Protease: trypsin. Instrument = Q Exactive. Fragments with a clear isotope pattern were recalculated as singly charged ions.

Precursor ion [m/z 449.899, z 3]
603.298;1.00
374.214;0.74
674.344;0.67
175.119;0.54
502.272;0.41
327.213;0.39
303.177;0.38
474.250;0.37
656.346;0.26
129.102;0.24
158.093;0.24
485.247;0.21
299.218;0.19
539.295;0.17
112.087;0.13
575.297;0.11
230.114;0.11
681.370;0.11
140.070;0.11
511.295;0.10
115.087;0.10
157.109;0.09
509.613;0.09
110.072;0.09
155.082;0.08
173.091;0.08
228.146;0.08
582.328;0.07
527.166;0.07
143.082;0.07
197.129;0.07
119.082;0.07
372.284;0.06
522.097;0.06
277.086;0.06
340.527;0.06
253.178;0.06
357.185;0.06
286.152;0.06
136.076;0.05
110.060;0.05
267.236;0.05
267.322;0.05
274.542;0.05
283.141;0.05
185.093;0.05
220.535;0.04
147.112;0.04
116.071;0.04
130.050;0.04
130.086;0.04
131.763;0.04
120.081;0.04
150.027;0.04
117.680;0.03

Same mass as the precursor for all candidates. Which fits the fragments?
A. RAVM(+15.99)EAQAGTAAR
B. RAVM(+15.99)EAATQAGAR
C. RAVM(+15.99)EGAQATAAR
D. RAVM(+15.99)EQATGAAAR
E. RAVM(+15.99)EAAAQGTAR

Answer: B (RAVM(+15.99)EAATQAGAR). Looking at matched b and y ions, we get 5 for A, 8 for B, 5 for C, 5 for D and 5 for E.

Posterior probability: 0.99
Peaks accounted for: 175.119 is y1, 303.177 is y3, 374.214 is y4, 502.272 is y5, 228.146 is b2, 327.213 is b3, 474.250 is b4, 603.298 is b5, 157.109 is y1-H2O, 158.093 is y1-NH3, 286.152 is y3-NH3, 357.185 is y4-NH3, 485.247 is y5-NH3, 656.346 is y7-H2O, 539.295 is b5-CH4SO, 681.370 is b7-CH4SO, 299.218 is a3, 575.297 is a5, 674.344 is parent^2+, 115.087 is AA-CO internal, 143.082 is AA internal, 155.082 is AT-H2O internal, 173.091 is AT internal, 230.114 is TQ internal, 277.086 is M(+15.99)E internal, 112.087 is Imm-R-NH3